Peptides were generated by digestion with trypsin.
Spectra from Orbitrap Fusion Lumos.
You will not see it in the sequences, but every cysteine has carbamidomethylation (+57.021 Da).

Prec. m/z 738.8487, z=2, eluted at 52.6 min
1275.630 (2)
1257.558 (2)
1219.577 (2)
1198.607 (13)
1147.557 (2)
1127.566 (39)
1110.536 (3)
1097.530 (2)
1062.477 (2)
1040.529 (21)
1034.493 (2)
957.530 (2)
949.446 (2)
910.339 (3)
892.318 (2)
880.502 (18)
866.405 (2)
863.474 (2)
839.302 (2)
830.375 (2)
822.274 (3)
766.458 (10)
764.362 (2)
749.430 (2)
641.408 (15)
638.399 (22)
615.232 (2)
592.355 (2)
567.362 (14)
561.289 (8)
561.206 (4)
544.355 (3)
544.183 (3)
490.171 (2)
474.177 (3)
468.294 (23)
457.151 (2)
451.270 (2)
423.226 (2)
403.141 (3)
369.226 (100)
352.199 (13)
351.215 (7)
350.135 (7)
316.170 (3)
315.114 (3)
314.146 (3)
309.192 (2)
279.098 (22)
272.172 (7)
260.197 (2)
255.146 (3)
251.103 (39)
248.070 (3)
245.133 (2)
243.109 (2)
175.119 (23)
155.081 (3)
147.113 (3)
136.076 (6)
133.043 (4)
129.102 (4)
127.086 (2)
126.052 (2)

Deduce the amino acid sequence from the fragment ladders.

The precursor is at m/z 738.8487, its charge is 2+, and its neutral mass is 1475.683 Da.

y ions in order from the C-terminus, measured from water plus a proton (19.018):
y1 175.119: +156.101 = R
y2 272.172: +97.053 = P
y3 369.226: +97.054 = P
y4 468.294: +99.068 = V
y5 567.362: +99.068 = V
y6 638.399: +71.037 = A
y7 766.458: +128.059 = Q
y8 880.502: +114.044 = N
y9 1040.529: +160.027 = C(+57.02)
y10 1127.566: +87.037 = S
y11 1198.607: +71.041 = A
From the last y ion up to MH+: 278.08 = a gap that could be D + Y, or M + M(+15.99)

b ions: N-terminus first, starting mass one proton (1.007):
b2 279.098: +278.091 = a gap that could be D + Y, or F + M, or M + M(+15.99)
b3 350.135: +71.037 = A
b ion 839.302: +489.167 = a gap (residues unknown)
b ion 910.339: +71.037 = A

That gives [278.091]ASCNQAVVPPR; these steps do not settle the rest.

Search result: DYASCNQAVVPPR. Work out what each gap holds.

- DY: calculated 278.090, observed 278.091
The whole peptide comes to 1475.683 Da, against 1475.683 measured.

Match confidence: near certain, 99%
Identified fragments:
mz,ion
175.119,y1 +R
272.172,y2 +P
369.226,y3 +P
468.294,y4 +V
567.362,y5 +V
638.399,y6 +A
766.458,y7 +Q
880.502,y8 +N
1040.529,y9 +C
1127.566,y10 +S
1198.607,y11 +A
279.098,b2 +DY
350.135,b3 +A
839.302,b7
910.339,b8 +A
255.146,y2-NH3
351.215,y3-H2O
352.199,y3-NH3
451.270,y4-NH3
749.430,y7-NH3
863.474,y8-NH3
1110.536,y10-NH3
822.274,b7-NH3
251.103,a2
243.109,int NQ
248.070,int SC
314.146,int NQA
403.141,int CNQ
474.177,int CNQA
490.171,int SCNQ
133.043,immonium C(cam)
136.076,immonium Y